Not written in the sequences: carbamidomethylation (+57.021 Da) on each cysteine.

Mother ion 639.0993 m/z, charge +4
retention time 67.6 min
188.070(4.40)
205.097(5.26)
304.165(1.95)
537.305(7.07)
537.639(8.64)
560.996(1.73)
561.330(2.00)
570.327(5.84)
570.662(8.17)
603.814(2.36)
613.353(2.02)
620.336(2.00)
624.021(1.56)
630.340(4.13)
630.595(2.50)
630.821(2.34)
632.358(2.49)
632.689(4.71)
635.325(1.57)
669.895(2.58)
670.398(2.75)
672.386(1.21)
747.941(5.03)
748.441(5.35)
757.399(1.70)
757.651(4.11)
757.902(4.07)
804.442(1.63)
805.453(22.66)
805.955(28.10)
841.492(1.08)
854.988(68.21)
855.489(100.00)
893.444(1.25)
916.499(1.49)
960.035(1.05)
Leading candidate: AQQHGIPTLTYPVVKKGDFVGQGL
ID confidence: weak, 60%
Neutral mass: 2552.368 Da
Explained peaks: 620.336 (y6) | 804.442 (y15(2+)) | 635.325 (b6) | 672.386 (y13(2+)) | 960.035 (y18(2+))

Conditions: Sample organism: Chlamydomonas reinhardtii. Experimental condition: run type: fraction series; strain: UTEX 90; material: whole-cell native extract; treatment: DSSO crosslinking (0.5 mM, 1 hour); extract: size exclusion chromatography fraction of native extract; fraction: SEC fraction 19. Protease for the digest: chymotrypsin. The mass spectrometer used was Orbitrap Fusion Lumos, with CID as the fragmentation method.